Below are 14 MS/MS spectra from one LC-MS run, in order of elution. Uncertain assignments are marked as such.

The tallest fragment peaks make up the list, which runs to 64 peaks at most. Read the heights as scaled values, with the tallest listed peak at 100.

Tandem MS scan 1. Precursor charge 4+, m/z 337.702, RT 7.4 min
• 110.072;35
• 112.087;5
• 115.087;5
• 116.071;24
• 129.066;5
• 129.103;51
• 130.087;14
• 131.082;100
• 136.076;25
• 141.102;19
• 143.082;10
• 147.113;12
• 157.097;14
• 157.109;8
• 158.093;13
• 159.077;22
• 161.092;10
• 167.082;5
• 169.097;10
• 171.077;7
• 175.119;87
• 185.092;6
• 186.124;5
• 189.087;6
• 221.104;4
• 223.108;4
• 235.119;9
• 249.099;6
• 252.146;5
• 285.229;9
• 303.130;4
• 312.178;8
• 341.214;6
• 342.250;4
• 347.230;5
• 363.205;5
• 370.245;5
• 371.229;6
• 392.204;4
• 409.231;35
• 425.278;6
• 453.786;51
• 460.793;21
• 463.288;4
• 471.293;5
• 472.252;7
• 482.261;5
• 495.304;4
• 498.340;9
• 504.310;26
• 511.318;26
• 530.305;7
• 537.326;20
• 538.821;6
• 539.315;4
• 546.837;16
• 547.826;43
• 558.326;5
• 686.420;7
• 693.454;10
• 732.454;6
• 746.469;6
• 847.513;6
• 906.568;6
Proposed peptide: SAPATGGVK[+42.0470]KPHR
Confidence: moderate, 80%
Could also be: anything else - very weak, 20%
Annotation: 131.082 (a2), 175.119 (y1), 129.103 (internal GV-CO), 110.072 (imm. H), 409.231 (y3), 511.318 (y9++), 159.077 (b2), 460.793 (y8++), 537.326 (y4), 141.102 (internal AP-CO), 546.837 (y10++), 157.097 (internal GV), 158.093 (y1-NH3), 169.097 (internal AP), 235.119 (internal PH), 312.178 (y2), 157.109 (y1-H2O), 341.214 (y9+++), 112.087 (imm. R-NH3), 392.204 (y3-NH3)

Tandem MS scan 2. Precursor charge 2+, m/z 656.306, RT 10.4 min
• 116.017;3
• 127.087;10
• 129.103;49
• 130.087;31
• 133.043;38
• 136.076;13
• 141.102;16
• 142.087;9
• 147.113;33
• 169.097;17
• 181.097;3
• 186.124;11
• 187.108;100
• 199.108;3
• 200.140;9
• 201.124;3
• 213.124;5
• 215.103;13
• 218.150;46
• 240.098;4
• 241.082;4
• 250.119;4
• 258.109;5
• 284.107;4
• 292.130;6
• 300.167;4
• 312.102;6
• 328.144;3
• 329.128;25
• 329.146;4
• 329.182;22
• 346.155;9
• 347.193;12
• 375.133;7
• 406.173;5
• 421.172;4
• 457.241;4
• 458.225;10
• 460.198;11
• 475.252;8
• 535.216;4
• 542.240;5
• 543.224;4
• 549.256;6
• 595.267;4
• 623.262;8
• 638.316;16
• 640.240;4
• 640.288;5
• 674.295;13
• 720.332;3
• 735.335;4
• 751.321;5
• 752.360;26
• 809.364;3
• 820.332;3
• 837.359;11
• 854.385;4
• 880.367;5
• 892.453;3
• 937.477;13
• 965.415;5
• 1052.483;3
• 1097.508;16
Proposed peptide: DVC[+57.0215]K[+57.0215]NYQEAK
Confidence: moderate, 75%
Could also be: anything else - very weak, 25%
Annotation: 187.108 (a2), 129.103 (y1-H2O), 218.150 (y2), 133.043 (imm. C(cam)), 147.113 (y1), 130.087 (y1-NH3), 752.360 (y6), 329.182 (y3-H2O), 1097.508 (y8), 638.316 (y5), 674.295 (b5), 937.477 (y7), 136.076 (imm. Y), 215.103 (b2), 347.193 (y3), 460.198 (internal C[+57.0215]K[+57.0215]N), 837.359 (b6), 458.225 (y4-NH3), 346.155 (internal C[+57.0215]K[+57.0215]), 200.140 (y2-H2O), 475.252 (y4), 623.262 (internal C[+57.0215]K[+57.0215]NY), 375.133 (b3), 549.256 (y8++), 292.130 (internal YQ), 542.240 (b4-H2O), 965.415 (b7), 258.109 (internal QE), 406.173 (internal NYQ), 735.335 (y6-NH3), 457.241 (y4-H2O), 535.216 (internal NYQE), 329.146 (internal QEA), 421.172 (internal YQE), 300.167 (internal K[+57.0215]N), 543.224 (b4-NH3), 240.098 (internal QE-H2O), 820.332 (b6-NH3), 809.364 (a6), 201.124 (y2-NH3)

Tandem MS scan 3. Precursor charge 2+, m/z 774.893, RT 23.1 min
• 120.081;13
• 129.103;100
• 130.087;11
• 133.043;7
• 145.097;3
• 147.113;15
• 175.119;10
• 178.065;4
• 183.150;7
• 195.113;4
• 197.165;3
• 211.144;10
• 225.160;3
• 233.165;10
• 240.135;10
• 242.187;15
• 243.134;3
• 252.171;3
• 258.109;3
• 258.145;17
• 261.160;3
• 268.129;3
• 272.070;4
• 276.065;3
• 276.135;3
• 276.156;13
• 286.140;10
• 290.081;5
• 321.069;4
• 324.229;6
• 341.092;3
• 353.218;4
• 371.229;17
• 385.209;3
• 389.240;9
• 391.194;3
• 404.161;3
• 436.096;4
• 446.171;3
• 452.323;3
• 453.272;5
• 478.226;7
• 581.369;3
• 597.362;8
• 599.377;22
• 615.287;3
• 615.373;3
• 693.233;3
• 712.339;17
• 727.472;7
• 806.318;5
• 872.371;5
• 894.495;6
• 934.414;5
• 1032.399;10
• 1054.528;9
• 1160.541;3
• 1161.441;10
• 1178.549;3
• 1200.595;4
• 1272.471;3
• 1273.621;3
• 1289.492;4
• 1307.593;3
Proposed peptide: LKEC[+57.0215]C[+57.0215]DKP[+15.9949]LLEK
Confidence: moderate, 70%
Could also be: anything else - very weak, 30%
Annotation: 129.103 (y1-H2O), 258.145 (y2-H2O), 371.229 (b3), 242.187 (b2), 147.113 (y1), 276.156 (y2), 130.087 (y1-NH3), 389.240 (y3), 597.362 (y5-H2O), 133.043 (imm. C(cam)), 806.318 (b6), 934.414 (b7), 436.096 (internal C[+57.0215]C[+57.0215]D), 353.218 (b3-H2O), 1160.541 (b9), 404.161 (internal C[+57.0215]DK), 1307.593 (y10), 615.373 (y5), 225.160 (b2-NH3), 1273.621 (b10), 1178.549 (y9)

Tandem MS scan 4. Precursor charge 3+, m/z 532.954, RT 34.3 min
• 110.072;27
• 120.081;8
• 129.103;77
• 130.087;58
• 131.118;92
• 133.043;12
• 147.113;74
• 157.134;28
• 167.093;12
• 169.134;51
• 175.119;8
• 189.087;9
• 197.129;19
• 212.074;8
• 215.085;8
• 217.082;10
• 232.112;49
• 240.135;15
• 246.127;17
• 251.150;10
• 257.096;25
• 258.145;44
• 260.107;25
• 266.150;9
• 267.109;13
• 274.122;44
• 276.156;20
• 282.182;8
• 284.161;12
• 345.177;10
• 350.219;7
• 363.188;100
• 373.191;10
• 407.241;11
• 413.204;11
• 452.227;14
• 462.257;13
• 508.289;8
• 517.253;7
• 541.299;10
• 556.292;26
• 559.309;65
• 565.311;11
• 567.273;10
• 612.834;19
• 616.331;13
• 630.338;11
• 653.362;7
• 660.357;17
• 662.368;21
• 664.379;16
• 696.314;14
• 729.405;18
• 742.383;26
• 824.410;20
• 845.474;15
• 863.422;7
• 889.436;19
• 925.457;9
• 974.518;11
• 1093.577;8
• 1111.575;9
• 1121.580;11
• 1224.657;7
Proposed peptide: no reliable match

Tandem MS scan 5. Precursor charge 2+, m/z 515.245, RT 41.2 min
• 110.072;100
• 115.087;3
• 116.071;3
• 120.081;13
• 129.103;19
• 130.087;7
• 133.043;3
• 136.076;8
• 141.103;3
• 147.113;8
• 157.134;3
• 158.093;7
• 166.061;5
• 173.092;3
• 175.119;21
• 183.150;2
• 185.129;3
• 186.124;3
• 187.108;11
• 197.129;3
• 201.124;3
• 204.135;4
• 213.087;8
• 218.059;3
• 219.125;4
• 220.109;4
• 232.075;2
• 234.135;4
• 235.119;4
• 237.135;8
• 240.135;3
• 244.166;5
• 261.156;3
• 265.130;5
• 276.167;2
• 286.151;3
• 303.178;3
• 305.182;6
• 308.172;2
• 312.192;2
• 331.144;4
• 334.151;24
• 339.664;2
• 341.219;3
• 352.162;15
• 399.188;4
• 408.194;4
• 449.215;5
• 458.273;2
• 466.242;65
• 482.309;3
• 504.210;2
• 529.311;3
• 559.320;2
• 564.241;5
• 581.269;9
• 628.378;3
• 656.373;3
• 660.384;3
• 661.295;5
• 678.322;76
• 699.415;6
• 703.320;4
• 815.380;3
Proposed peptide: DVHPDYGAR
Confidence: very strong, 99%
PTMs: none
Intensity explained: 70%
Protein: Catalase (Cat, P24270)
Taxon: Mus musculus
Cleavage: one end was not made by the enzyme
Annotation: 110.072 (imm. H), 678.322 (y6), 466.242 (y4), 334.151 (b3-H2O), 175.119 (y1), 352.162 (b3), 187.108 (a2), 581.269 (y5), 213.087 (internal PD), 237.135 (internal VH), 136.076 (imm. Y), 158.093 (y1-NH3), 564.241 (b5), 449.215 (b4), 661.295 (y6-NH3), 399.188 (y7-H2O++), 235.119 (internal HP), 408.194 (y7++), 815.380 (y7), 286.151 (y3-NH3), 303.178 (y3), 339.664 (y6++), 504.210 (internal PDYGA)

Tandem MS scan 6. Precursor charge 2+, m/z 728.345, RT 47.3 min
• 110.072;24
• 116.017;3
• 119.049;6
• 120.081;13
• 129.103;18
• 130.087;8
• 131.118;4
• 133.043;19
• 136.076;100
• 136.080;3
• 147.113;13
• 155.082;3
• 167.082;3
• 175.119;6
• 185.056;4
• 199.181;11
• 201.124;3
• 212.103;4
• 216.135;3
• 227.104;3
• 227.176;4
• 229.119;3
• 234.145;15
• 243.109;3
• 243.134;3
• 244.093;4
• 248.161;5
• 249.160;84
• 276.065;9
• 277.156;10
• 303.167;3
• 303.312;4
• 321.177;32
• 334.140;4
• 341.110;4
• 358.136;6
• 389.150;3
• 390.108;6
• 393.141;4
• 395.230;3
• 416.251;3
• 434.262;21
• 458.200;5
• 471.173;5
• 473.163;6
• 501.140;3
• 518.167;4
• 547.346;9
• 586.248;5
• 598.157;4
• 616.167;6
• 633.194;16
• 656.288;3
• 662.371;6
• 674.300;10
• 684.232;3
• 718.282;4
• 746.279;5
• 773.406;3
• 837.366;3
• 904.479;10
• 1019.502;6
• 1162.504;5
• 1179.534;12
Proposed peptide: YIC[+57.0215]DNQDLISSK
Confidence: moderate, 75%
Could also be: anything else - very weak, 25%
Annotation: 136.076 (imm. Y), 249.160 (a2), 321.177 (y3), 434.262 (y4), 133.043 (imm. C(cam)), 129.103 (y1-H2O), 234.145 (y2), 147.113 (y1), 1179.534 (y10), 199.181 (internal LI-CO), 904.479 (y8), 277.156 (b2), 547.346 (y5), 276.065 (internal C[+57.0215]D), 130.087 (y1-NH3), 390.108 (internal C[+57.0215]DN), 473.163 (internal DNQD), 662.371 (y6), 358.136 (internal DNQ), 1019.502 (y9), 1162.504 (y10-NH3), 227.176 (internal LI), 244.093 (internal QD), 518.167 (internal C[+57.0215]DNQ), 201.124 (internal IS), 229.119 (internal DL), 216.135 (y2-H2O), 389.150 (internal IC[+57.0215]D), 416.251 (y4-H2O), 303.167 (y3-H2O), 243.109 (internal NQ), 773.406 (y7-NH3)

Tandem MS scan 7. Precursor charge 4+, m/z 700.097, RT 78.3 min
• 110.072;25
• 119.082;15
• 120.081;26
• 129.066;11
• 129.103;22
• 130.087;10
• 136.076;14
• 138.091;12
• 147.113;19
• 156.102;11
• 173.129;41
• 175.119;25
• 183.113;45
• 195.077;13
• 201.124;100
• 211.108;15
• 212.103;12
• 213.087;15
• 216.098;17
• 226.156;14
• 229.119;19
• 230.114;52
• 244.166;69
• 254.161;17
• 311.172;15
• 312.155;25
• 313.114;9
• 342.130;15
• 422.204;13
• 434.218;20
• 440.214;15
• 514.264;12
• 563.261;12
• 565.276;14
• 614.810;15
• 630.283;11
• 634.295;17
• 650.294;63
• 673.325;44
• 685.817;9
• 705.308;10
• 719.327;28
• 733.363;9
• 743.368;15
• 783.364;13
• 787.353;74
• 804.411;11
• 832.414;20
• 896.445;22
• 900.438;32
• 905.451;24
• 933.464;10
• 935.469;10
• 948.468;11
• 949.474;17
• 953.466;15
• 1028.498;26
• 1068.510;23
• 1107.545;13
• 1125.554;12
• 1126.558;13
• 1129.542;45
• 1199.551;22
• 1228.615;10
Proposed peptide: EVTQIERDPGLDSQVTQLHSEMQR selected as M+1
Confidence: strong, 90%
PTMs: none
Intensity explained: 49%
Protein: Envoplakin (Evpl, Q9D952)
Taxon: Mus musculus
Annotation: 201.124 (a2), 787.353 (y6), 650.294 (y5), 230.114 (internal TQ), 1129.542 (y9), 900.438 (y7), 1028.498 (y8), 312.155 (b3-H2O), 175.119 (y1), 110.072 (imm. H), 434.218 (y3), 229.119 (b2), 216.098 (internal SQ), 614.810 (y10++), 953.466 (b8-H2O), 211.108 (b2-H2O), 213.087 (internal DP), 440.214 (b4-H2O), 565.276 (y9++), 1107.545 (b10-H2O), 1126.558 (b10 isotope), 212.103 (internal TQ-H2O), 1125.554 (b10), 514.264 (internal IERD), 563.261 (y4), 1228.615 (y10)

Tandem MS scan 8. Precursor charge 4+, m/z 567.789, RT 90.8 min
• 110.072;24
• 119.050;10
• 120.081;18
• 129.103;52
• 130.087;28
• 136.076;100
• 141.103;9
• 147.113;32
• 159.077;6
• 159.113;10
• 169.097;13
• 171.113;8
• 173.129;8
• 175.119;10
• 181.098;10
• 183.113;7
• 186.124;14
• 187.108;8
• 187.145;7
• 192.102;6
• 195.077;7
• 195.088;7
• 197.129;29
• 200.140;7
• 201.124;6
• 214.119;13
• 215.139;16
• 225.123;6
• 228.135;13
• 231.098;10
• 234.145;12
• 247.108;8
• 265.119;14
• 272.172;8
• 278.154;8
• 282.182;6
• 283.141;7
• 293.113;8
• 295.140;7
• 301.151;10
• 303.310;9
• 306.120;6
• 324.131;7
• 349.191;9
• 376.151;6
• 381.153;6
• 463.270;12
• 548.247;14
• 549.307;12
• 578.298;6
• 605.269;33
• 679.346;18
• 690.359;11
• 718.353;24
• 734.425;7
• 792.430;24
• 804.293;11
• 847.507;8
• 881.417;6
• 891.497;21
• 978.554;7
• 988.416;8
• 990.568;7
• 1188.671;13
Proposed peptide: ELGEHGLYEYTELK[+57.0215]TVAMK
Confidence: weak, 40%
Could also be: anything else - weak, 60%
Annotation: 136.076 (imm. Y), 129.103 (y1-H2O), 605.269 (b6-H2O), 147.113 (y1), 130.087 (y1-NH3), 110.072 (imm. H), 718.353 (b7-H2O), 215.139 (a2), 548.247 (b5-H2O), 549.307 (y5), 349.191 (y3), 847.507 (y7), 278.154 (y2), 734.425 (y6), 324.131 (internal GEH), 225.123 (b2-H2O), 381.153 (internal GEHG), 881.417 (b8-H2O), 306.120 (internal GEH-H2O)

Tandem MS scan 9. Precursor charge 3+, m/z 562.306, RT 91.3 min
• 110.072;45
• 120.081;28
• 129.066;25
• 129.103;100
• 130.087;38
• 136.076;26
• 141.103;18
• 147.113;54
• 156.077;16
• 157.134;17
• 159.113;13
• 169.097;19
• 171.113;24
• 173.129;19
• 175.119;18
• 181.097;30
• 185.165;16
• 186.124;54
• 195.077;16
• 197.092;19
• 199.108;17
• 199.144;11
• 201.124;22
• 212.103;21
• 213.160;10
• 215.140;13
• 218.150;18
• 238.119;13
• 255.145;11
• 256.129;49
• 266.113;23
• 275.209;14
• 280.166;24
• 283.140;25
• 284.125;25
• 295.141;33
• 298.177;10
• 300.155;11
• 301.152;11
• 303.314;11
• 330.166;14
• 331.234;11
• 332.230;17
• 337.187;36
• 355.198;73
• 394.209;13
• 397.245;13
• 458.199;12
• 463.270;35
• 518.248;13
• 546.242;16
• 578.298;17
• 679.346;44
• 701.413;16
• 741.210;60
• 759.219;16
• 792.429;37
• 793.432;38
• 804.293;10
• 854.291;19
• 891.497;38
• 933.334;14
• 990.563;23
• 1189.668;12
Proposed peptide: VN[-17.0265]SVNPTVVLTDMGKK
Confidence: very weak, 35%
Could also be: VNSVN[-17.0265]PTVVLTDMGKK - very weak, 35%; anything else - very weak, 30%
These differ only in where the modification sits.
Annotation (first sequence): 129.103 (y1-H2O), 147.113 (y1), 256.129 (a3), 679.346 (y6), 891.497 (y8), 130.087 (y1-NH3), 793.432 (y7 isotope), 792.429 (y7), 463.270 (y4), 284.125 (b3), 283.140 (internal SVN-H2O), 280.166 (internal PTV-H2O), 266.113 (b3-H2O), 990.563 (y9), 197.092 (b2), 169.097 (a2), 578.298 (y5), 332.230 (y3), 330.166 (internal LTD), 275.209 (y2), 397.245 (internal PTVV), 301.152 (internal SVN), 298.177 (internal PTV)

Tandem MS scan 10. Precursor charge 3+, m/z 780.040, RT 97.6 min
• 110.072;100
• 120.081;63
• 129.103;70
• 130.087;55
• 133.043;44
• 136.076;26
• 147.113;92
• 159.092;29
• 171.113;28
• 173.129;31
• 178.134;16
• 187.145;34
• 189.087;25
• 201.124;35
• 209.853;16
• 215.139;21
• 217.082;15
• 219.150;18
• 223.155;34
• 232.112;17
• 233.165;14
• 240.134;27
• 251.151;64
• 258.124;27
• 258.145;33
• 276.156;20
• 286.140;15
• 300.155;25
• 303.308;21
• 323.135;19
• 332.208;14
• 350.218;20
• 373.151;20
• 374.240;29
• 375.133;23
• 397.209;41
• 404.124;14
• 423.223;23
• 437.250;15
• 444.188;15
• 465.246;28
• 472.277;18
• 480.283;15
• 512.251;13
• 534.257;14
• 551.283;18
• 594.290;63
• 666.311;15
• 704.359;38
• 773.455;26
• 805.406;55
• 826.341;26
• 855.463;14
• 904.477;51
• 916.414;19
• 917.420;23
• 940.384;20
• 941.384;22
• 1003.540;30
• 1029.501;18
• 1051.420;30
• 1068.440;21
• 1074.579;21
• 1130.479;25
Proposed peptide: HLVDEPQN[-17.0265]LIKQNC[+57.0215]DQFEK
Confidence: very weak, 25%
Could also be: HLVDEPQ[-17.0265]NLIKQNC[+57.0215]DQFEK - very weak, 15%; anything else - weak, 60%
These differ only in where the modification sits.
Annotation (first sequence): 110.072 (imm. H), 147.113 (y1), 129.103 (y1-H2O), 251.151 (b2), 120.081 (imm. F), 594.290 (b5), 130.087 (y1-NH3), 133.043 (imm. C(cam)), 223.155 (a2), 258.145 (y2-H2O), 1051.420 (y8-NH3), 465.246 (b4), 826.341 (y6), 423.223 (y3), 917.420 (b8 isotope), 941.384 (y7 isotope), 1068.440 (y8), 940.384 (y7), 276.156 (y2), 350.218 (b3), 916.414 (b8), 323.135 (internal PQN[-17.0265]), 1029.501 (b9), 551.283 (y4), 666.311 (y5), 437.250 (a4), 534.257 (y4-NH3), 332.208 (b3-H2O), 404.124 (internal C[+57.0215]DQ)

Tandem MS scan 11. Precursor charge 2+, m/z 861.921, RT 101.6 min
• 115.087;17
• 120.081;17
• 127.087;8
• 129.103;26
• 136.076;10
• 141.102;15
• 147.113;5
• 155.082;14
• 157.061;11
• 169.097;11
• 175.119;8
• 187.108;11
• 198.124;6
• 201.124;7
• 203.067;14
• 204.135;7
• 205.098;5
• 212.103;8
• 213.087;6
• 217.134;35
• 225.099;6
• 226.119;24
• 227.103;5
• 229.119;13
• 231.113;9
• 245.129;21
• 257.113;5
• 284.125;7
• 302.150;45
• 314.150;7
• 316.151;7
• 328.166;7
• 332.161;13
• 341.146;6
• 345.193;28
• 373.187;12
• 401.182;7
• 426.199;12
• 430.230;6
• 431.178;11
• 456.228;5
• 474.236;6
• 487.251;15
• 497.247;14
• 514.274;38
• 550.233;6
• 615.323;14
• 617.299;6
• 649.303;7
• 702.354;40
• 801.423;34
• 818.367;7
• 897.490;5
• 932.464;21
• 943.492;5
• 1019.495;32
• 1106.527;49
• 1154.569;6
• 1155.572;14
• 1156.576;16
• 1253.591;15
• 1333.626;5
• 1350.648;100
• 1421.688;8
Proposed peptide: not identified

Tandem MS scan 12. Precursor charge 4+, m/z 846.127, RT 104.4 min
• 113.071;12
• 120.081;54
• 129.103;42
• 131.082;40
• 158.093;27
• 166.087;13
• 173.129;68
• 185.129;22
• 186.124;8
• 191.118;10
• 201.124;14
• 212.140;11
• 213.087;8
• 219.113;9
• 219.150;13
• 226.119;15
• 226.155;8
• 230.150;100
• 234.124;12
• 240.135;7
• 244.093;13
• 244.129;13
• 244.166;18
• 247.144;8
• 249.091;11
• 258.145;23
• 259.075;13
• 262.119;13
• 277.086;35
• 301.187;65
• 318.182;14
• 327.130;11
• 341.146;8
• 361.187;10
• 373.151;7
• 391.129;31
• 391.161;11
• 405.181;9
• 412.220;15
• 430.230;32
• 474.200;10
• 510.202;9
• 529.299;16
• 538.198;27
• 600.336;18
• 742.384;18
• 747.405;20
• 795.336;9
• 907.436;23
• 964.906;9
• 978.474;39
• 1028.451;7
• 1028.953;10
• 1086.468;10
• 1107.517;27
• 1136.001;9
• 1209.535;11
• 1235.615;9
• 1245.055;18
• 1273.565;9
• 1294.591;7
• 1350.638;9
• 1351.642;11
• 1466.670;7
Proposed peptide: [+57.0215]-TVM[+15.9949]ENFVAFVDKC[+57.0215]C[+57.0215]AADDKEAC[+57.0215]FAVEGPK
Confidence: moderate, 70%
Could also be: anything else - very weak, 30%
Annotation: 230.150 (a2), 301.187 (y3), 120.081 (imm. F), 129.103 (y1-H2O), 131.082 (a1), 978.474 (y9), 277.086 (internal M[+15.9949]E), 430.230 (y4), 391.129 (internal M[+15.9949]EN), 538.198 (internal M[+15.9949]ENF), 1107.517 (y10), 907.436 (y8), 258.145 (b2), 747.405 (y7), 244.166 (y2), 600.336 (y6), 529.299 (y5), 412.220 (y4-H2O), 318.182 (internal FVA), 244.129 (internal DK), 259.075 (internal M[+15.9949]E-H2O), 219.150 (internal FV-CO), 262.119 (internal NF), 244.093 (internal EN), 234.124 (internal NF-CO), 391.161 (internal ENF), 249.091 (internal M[+15.9949]E-CO), 1351.642 (y12 isotope), 1028.953 (y18++ isotope), 191.118 (internal AF-CO), 361.187 (internal NFV), 795.336 (b6), 1350.638 (y12), 405.181 (b3), 1235.615 (y11), 219.113 (internal AF), 226.155 (y2-H2O), 247.144 (internal FV), 240.135 (b2-H2O), 373.151 (internal ENF-H2O), 1028.451 (y18++)

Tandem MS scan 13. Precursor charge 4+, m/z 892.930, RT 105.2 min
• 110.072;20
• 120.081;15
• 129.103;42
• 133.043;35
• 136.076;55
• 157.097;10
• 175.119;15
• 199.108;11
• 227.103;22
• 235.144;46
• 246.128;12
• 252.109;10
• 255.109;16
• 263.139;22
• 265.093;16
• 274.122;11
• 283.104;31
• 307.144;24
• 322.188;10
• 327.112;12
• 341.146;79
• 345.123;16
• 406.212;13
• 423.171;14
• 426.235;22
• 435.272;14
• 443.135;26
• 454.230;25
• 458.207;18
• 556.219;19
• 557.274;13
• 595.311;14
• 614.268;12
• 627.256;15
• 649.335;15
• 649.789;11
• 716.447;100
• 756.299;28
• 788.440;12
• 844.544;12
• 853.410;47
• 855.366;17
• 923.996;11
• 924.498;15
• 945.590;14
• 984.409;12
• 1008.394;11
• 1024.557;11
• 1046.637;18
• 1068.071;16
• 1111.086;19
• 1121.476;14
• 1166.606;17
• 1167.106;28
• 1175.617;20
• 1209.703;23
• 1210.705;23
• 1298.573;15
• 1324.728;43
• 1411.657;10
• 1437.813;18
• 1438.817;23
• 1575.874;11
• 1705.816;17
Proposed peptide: SH[+57.0215]C[+57.0215]IAEVEKDAIPENLPPLTADFAEDKDVC[+57.0215]K
Confidence: very weak, 30%
Could also be: SHC[+57.0215]IAEVEK[+57.0215]DAIPENLPPLTADFAEDKDVC[+57.0215]K - very weak, 5%; anything else - moderate, 65%
These differ only in where the modification sits.
Annotation (first sequence): 853.410 (y15++), 129.103 (y1-H2O), 133.043 (imm. C(cam)), 307.144 (y2), 110.072 (imm. H), 1705.816 (y15), 120.081 (imm. F), 649.335 (y5), 406.212 (y3)

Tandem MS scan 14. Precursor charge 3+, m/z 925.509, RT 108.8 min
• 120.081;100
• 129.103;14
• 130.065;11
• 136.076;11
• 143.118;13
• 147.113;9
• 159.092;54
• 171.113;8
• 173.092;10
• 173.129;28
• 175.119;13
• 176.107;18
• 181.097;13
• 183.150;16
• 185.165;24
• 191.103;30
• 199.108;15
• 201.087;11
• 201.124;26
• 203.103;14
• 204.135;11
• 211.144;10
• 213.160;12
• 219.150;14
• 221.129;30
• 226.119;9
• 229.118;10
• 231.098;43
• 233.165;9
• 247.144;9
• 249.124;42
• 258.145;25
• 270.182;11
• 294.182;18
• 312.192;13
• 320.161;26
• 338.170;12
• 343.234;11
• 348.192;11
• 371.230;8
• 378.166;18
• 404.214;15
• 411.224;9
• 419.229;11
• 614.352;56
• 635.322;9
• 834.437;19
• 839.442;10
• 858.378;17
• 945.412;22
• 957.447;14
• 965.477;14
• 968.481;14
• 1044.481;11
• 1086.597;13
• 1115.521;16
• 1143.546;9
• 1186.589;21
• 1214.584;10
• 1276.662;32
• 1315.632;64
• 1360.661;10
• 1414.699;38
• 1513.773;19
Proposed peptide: IVGINKQEFGWIIPTLMGYPLAEGK
Confidence: strong, 90%
PTMs: none
Intensity explained: 35%
Protein: Carboxylesterase 1D (Ces1d, Q8VCT4)
Taxon: Mus musculus
Cleavage: one end was not made by the enzyme
Annotation: 120.081 (imm. F), 614.352 (y6), 159.092 (imm. W), 1276.662 (y12), 185.165 (a2), 834.437 (y8), 294.182 (internal IPT-H2O), 404.214 (y4), 129.103 (y1-H2O), 965.477 (y9), 312.192 (internal IPT), 1086.597 (b10), 213.160 (b2), 204.135 (y2), 136.076 (imm. Y), 270.182 (b3), 411.224 (internal PLAE), 147.113 (y1)

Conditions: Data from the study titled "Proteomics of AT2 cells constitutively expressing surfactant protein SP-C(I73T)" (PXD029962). The material is from Mus musculus. Sample conditions: strain: C57BL/6J; material: isolated lung alveolar type 2 cells; genotype: Sftpc I73T knock-in with Emc3 deletion in AT2 cells (I73T/CreERT;Emc3 flox/flox). Protein cleavage by trypsin. Acquisition details: instrument Q Exactive HF, fragmentation HCD.